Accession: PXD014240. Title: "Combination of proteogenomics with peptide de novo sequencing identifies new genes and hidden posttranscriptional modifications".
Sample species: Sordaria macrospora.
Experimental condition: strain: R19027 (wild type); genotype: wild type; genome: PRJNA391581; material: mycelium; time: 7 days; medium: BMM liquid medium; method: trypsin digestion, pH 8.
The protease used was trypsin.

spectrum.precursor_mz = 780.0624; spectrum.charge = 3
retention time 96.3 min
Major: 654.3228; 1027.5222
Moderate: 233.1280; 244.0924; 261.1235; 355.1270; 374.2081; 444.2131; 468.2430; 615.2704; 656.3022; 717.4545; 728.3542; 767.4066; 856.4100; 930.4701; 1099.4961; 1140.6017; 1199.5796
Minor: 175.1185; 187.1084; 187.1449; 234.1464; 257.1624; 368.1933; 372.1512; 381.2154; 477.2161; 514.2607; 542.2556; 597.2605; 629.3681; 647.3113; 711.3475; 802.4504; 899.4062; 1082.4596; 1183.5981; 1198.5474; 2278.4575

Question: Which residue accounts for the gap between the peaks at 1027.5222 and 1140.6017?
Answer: For a gap of 113.0795, the match is leucine or isoleucine (L/I), with residue mass 113.0841.

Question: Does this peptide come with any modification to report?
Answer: No, none.

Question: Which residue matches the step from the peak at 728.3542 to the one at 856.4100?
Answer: Spacing 128.0558 -> glutamine (Q), residue mass 128.0586.

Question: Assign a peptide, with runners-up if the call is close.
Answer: ISDQGGGIQQDVLPYLWSFSK (very high, 99%)

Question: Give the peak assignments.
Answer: 1027.5222 y(8); 654.3228 y(5); 767.4066 y(6); 1099.4961 b(11); 1140.6017 y(9); 468.2430 y(4); 261.1235 internal-PY; 728.3542 b(8); 374.2081 internal-LPY; 244.0924 internal-DQ; 615.2704 b(7); 233.1280 internal-PY-28; 930.4701 y(7); 856.4100 b(9); 444.2131 b(4); 514.2607 y(8)(2+); 372.1512 internal-QQD; 1082.4596 b(11)-17; 647.3113 internal-PYLWS; 234.1464 y(2); 597.2605 b(7)-18; 381.2154 y(3)

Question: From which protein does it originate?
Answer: Protein-serine/threonine kinase (SMACR_02642, A0A8S9A5I8), residues 372 to 392.

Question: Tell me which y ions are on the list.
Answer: y2, y3, y4, y5, y6, y7, y8 and y9.

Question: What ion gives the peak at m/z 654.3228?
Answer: m/z 654.3228 is assigned as y(5), that is, the last 5 residues (WSFSK), charge 1+.